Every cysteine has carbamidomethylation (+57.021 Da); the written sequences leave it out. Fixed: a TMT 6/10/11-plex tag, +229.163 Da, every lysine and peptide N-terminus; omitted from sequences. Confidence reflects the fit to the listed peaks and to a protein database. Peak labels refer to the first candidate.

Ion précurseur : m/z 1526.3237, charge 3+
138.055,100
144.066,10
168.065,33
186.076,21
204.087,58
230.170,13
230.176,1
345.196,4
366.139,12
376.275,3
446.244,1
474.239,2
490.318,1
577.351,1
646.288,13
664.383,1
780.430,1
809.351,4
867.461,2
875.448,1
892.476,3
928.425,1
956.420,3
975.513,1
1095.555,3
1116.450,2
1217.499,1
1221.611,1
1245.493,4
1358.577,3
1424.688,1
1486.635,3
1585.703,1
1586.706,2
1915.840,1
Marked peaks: nothing assigned
Hits: unknown
Neutral mass: 4575.949 Da

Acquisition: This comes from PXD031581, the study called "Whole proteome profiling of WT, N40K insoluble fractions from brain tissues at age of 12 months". Species: Mus musculus. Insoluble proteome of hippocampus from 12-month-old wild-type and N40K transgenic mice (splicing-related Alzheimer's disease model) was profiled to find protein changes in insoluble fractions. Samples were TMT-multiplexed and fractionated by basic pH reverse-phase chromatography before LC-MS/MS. Experimental condition: run type: fraction series; material: hippocampus; time: 12 months of age; extract: RIPA-insoluble fraction (8 M urea, 2% SDS); tmt mix: wild type and N40K transgenic; fraction: 30. The enzyme used for digestion was trypsin. These are HCD spectra acquired on Q Exactive HF.